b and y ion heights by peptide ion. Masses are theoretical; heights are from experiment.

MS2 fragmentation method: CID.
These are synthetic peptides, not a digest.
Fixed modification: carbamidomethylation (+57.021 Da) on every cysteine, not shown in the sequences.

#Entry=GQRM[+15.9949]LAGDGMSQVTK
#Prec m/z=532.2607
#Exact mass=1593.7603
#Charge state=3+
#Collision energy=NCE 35
174.12|3 "y3(2+)"
186.09|6 "b2"
238.15|1 "y4(2+)"
245.12|6 "b4(2+)"
248.16|14 "y2"
281.66|11 "y5(2+)"
301.66|9 "b5(2+)"
337.18|48 "b6(2+)"
342.19|6 "b3"
347.18|12 "y6(2+)"
347.23|12 "y3"
365.69|10 "b7(2+)"
423.20|66 "b8(2+)"
433.21|23 "y8(2+)"
451.71|30 "b9(2+)"
461.72|27 "y9(2+)"
475.29|100 "y4"
489.22|30 "b4"
497.24|40 "y10(2+)"
517.23|95 "b10(2+)"
560.75|25 "b11(2+)"
562.32|94 "y5"
602.31|29 "b5"
624.78|4 "b12(2+)"
627.30|5 "y12(2+)"
673.35|36 "b6"
674.31|47 "b13(2+)"
693.36|21 "y6"
705.35|49 "y13(2+)"
724.83|52 "b14(2+)"
730.37|14 "b7"
750.38|54 "y7"
769.38|31 "y14(2+)"
845.39|9 "b8"
865.41|19 "y8"
902.41|4 "b9"
922.43|58 "y9"
993.47|3 "y10"
1033.46|1 "b10"

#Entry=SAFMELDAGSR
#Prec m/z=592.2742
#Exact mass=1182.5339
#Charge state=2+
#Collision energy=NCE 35
175.12|1 "y1"
253.12|1 "y5(2+)"
262.15|7 "y2"
306.14|24 "b3"
309.66|1 "y6(2+)"
319.17|19 "y3"
374.19|1 "y7(2+)"
390.21|21 "y4"
437.19|10 "b4"
439.71|2 "y8(2+)"
505.24|45 "y5"
513.24|100 "y9(2+)"
566.23|22 "b5"
618.32|52 "y6"
679.31|21 "b6"
747.36|68 "y7"
794.34|13 "b7"
865.38|15 "b8"
878.40|45 "y8"
922.40|8 "b9"
1009.43|3 "b10"
1025.47|14 "y9"
1096.51|1 "y10"

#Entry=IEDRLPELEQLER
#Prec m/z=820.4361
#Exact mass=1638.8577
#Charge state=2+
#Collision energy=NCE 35
243.13|1 "b2"
304.16|1 "y2"
358.16|1 "b3"
417.25|1 "y3"
427.22|1 "b7(2+)"
458.74|1 "y7(2+)"
483.77|1 "b8(2+)"
507.27|1 "y8(2+)"
514.26|8 "b4"
545.30|10 "y4"
548.29|1 "b9(2+)"
563.81|1 "y9(2+)"
612.32|1 "b10(2+)"
627.35|4 "b5"
641.86|58 "y10(2+)"
668.86|1 "b11(2+)"
674.35|4 "y5"
699.37|100 "y11(2+)"
724.40|2 "b6"
733.38|1 "b12(2+)"
763.89|1 "y12(2+)"
787.43|14 "y6"
853.44|13 "b7"
916.47|2 "y7"
966.53|4 "b8"
1013.53|33 "y8"
1095.57|14 "b9"
1126.61|14 "y9"
1223.63|7 "b10"
1336.71|3 "b11"
1397.74|1 "y11"
1465.75|10 "b12"

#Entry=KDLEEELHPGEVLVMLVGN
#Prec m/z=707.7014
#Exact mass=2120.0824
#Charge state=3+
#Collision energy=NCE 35
244.13|11 "b2"
289.15|3 "y3"
308.15|1 "b5(2+)"
357.21|1 "b3"
402.23|3 "y4"
429.22|3 "b7(2+)"
486.26|1 "b4"
497.75|2 "b8(2+)"
533.28|5 "y5"
546.27|2 "b9(2+)"
615.30|6 "b5"
632.34|7 "y6"
639.30|9 "b11(2+)"
688.84|20 "b12(2+)"
689.38|36 "y13(2+)"
744.34|3 "b6"
745.38|13 "b13(2+)"
745.43|13 "y7"
753.90|3 "y14(2+)"
794.91|35 "b14(2+)"
818.42|5 "y15(2+)"
844.50|3 "y8"
857.43|9 "b7"
860.43|41 "b15(2+)"
882.95|5 "y16(2+)"
916.98|96 "b16(2+)"
939.49|44 "y17(2+)"
966.51|37 "b17(2+)"
973.54|3 "y9"
994.48|93 "b8"
995.02|100 "b18(2+)"
1030.56|1 "y10"
1091.54|1 "b9"
1127.61|2 "y11"
1148.56|1 "b10"
1264.67|1 "y12"

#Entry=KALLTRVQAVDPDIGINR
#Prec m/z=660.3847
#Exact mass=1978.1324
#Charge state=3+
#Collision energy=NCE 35
200.14|1 "b2"
201.63|1 "y3(2+)"
230.14|1 "y4(2+)"
264.18|1 "b5(2+)"
289.16|1 "y2"
313.22|2 "b3"
342.23|1 "b6(2+)"
344.19|1 "y6(2+)"
391.77|1 "b7(2+)"
392.72|9 "y7(2+)"
402.25|1 "y3"
426.31|2 "b4"
450.23|1 "y8(2+)"
455.80|4 "b8(2+)"
459.27|9 "y4"
491.31|6 "b9(2+)"
499.77|1 "y9(2+)"
527.36|6 "b5"
535.29|1 "y10(2+)"
540.85|10 "b10(2+)"
572.35|39 "y5"
598.36|83 "b11(2+)"
599.31|7 "y11(2+)"
646.89|1 "b12(2+)"
648.85|5 "y12(2+)"
683.46|1 "b6"
687.38|4 "y6"
704.40|21 "b13(2+)"
726.90|3 "y13(2+)"
760.94|3 "b14(2+)"
777.42|20 "y14(2+)"
782.52|3 "b7"
784.43|76 "y7"
789.45|2 "b15(2+)"
833.97|24 "y15(2+)"
846.00|1 "b16(2+)"
890.51|62 "y16(2+)"
899.46|13 "y8"
910.58|2 "b8"
926.03|100 "y17(2+)"
981.62|2 "b9"
998.53|3 "y9"
1069.56|4 "y10"
1080.69|3 "b10"
1195.72|3 "b11"
1197.62|1 "y11"
1296.69|1 "y12"
1407.80|1 "b13"

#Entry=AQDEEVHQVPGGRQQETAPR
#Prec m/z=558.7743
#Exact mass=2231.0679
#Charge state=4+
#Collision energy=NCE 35
172.11|1 "y3(2+)"
175.12|1 "y1"
200.10|9 "b2"
222.63|1 "y4(2+)"
272.17|1 "y2"
287.15|1 "y5(2+)"
315.13|3 "b3"
329.18|1 "y8(3+)"
343.21|1 "y3"
348.18|1 "y9(3+)"
351.18|1 "y6(2+)"
367.19|1 "y10(3+)"
399.54|52 "y11(3+)"
405.17|1 "b7(2+)"
415.21|1 "y7(2+)"
432.57|1 "y12(3+)"
444.17|3 "b4"
444.26|3 "y4"
468.56|1 "b13(3+)"
469.20|7 "b8(2+)"
475.25|2 "y13(3+)"
493.26|1 "y8(2+)"
511.25|2 "b14(3+)"
550.28|44 "y10(2+)"
553.93|1 "b15(3+)"
567.26|1 "b10(2+)"
573.22|2 "b5"
573.30|2 "y5"
595.78|1 "b11(2+)"
598.81|100 "y11(2+)"
624.29|1 "b12(2+)"
648.34|7 "y12(2+)"
654.31|1 "b18(3+)"
678.33|1 "y18(3+)"
686.66|1 "b19(3+)"
701.36|1 "y6"
702.34|1 "b13(2+)"
712.37|11 "y13(2+)"
780.90|3 "y14(2+)"
809.34|1 "b7"
829.42|1 "y7"
830.40|1 "b15(2+)"
830.44|1 "y15(2+)"
937.40|3 "b8"
945.44|1 "b17(2+)"
985.52|1 "y8"
1029.49|1 "b19(2+)"
1036.47|6 "b9"
1042.54|1 "y9"

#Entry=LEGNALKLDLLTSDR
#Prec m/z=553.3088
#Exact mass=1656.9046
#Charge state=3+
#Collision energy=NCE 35
175.12|1 "y1"
189.09|1 "y3(2+)"
239.62|1 "y4(2+)"
243.13|12 "b2"
290.15|1 "y2"
296.16|2 "y5(2+)"
300.16|1 "b3"
352.70|1 "y6(2+)"
363.71|1 "b7(2+)"
377.18|10 "y3"
410.21|1 "y7(2+)"
414.20|1 "b4"
420.25|1 "b8(2+)"
466.76|1 "y8(2+)"
478.23|45 "y4"
485.24|2 "b5"
530.80|2 "y9(2+)"
534.31|10 "b10(2+)"
587.35|8 "y10(2+)"
590.85|27 "b11(2+)"
591.31|27 "y5"
598.32|4 "b6"
622.86|3 "y11(2+)"
641.37|5 "b12(2+)"
679.89|5 "y12(2+)"
704.39|3 "y6"
708.40|100 "y13(2+)"
726.41|2 "b7"
742.40|1 "b14(2+)"
772.92|13 "y14(2+)"
819.42|2 "y7"
839.50|1 "b8"
932.50|1 "y8"
954.53|4 "b9"
1060.60|1 "y9"
1067.61|6 "b10"
1180.69|1 "b11"

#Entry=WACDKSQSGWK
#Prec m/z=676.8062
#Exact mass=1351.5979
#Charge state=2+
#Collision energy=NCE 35
258.12|11 "b2"
303.16|1 "y5(2+)"
331.14|3 "b5(2+)"
333.19|5 "y2"
346.67|1 "y6(2+)"
390.21|9 "y3"
418.15|10 "b3"
438.69|2 "b7(2+)"
468.23|3 "y8(2+)"
477.25|16 "y4"
482.20|2 "b8(2+)"
533.18|23 "b4"
548.25|100 "y9(2+)"
583.77|48 "y10(2+)"
603.75|13 "b10(2+)"
605.30|12 "y5"
661.28|25 "b5"
692.34|43 "y6"
748.31|6 "b6"
820.43|35 "y7"
876.37|8 "b7"
935.46|28 "y8"
963.40|7 "b8"
1020.42|8 "b9"
1095.49|35 "y9"
1166.53|7 "y10"
1206.50|19 "b10"

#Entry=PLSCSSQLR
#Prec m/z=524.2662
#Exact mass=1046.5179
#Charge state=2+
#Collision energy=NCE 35
175.12|8 "y1"
211.14|12 "b2"
252.15|1 "y4(2+)"
288.20|6 "y2"
295.67|1 "y5(2+)"
298.18|12 "b3"
375.68|3 "y6(2+)"
416.26|10 "y3"
419.20|3 "y7(2+)"
458.21|9 "b4"
475.74|11 "y8(2+)"
503.29|13 "y4"
545.24|3 "b5"
590.33|25 "y5"
632.27|4 "b6"
750.36|23 "y6"
760.33|3 "b7"
837.39|100 "y7"
873.41|5 "b8"
950.47|11 "y8"

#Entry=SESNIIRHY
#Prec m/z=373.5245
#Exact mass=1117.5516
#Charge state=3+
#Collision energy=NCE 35
160.07|1 "y2(2+)"
182.08|3 "y1"
217.08|13 "b2"
238.12|1 "y3(2+)"
294.67|2 "y4(2+)"
304.11|1 "b3"
319.14|1 "y2"
351.21|2 "y5(2+)"
408.23|2 "y6(2+)"
418.16|2 "b4"
451.75|100 "y7(2+)"
469.25|4 "b8(2+)"
475.24|2 "y3"
516.27|7 "y8(2+)"
531.24|2 "b5"
588.33|1 "y4"
644.33|1 "b6"
701.41|1 "y5"
800.43|1 "b7"

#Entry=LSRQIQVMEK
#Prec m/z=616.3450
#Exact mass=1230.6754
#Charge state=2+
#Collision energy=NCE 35
201.12|2 "b2"
276.16|20 "y2"
299.69|2 "b5(2+)"
357.22|13 "b3"
363.72|1 "b6(2+)"
374.21|4 "y6(2+)"
407.20|43 "y3"
413.25|9 "b7(2+)"
438.24|11 "y7(2+)"
478.77|8 "b8(2+)"
485.28|21 "b4"
506.26|29 "y4"
516.29|12 "y8(2+)"
543.29|8 "b9(2+)"
559.80|13 "y9(2+)"
598.37|100 "b5"
634.32|12 "y5"
726.43|41 "b6"
747.41|7 "y6"
825.49|77 "b7"
875.47|17 "y7"
956.53|81 "b8"
1031.57|2 "y8"
1085.58|79 "b9"
1118.60|1 "y9"

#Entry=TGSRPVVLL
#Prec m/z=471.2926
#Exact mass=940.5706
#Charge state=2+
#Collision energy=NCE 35
132.10|1 "y1"
159.08|1 "b2"
245.19|16 "y2"
246.11|2 "b3"
299.67|1 "b6(2+)"
344.25|2 "y3"
348.74|1 "y6(2+)"
349.20|2 "b7(2+)"
402.21|2 "b4"
405.75|100 "b8(2+)"
420.77|1 "y8(2+)"
443.32|1 "y4"
499.26|1 "b5"
540.38|2 "y5"
598.33|4 "b6"
696.48|1 "y6"
697.40|34 "b7"
783.51|1 "y7"
810.48|22 "b8"
840.53|1 "y8"

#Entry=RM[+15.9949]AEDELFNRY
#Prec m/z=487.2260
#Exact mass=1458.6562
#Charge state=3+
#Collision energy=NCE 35
152.58|1 "b2(2+)"
182.08|7 "y1"
188.09|1 "b3(2+)"
252.62|1 "b4(2+)"
300.15|28 "y4(2+)"
304.14|1 "b2"
310.13|2 "b5(2+)"
338.18|5 "y2"
356.69|18 "y5(2+)"
374.65|11 "b6(2+)"
375.18|5 "b3"
421.21|3 "y6(2+)"
431.19|94 "b7(2+)"
452.23|43 "y3"
478.73|4 "y7(2+)"
504.73|30 "b8(2+)"
543.25|1 "y8(2+)"
561.75|2 "b9(2+)"
578.77|1 "y9(2+)"
599.29|100 "y4"
619.25|4 "b5"
639.80|24 "b10(2+)"
652.28|1 "y10(2+)"
712.38|10 "y5"
748.29|27 "b6"
841.42|1 "y6"
861.38|14 "b7"
956.45|1 "y7"
1008.45|1 "b8"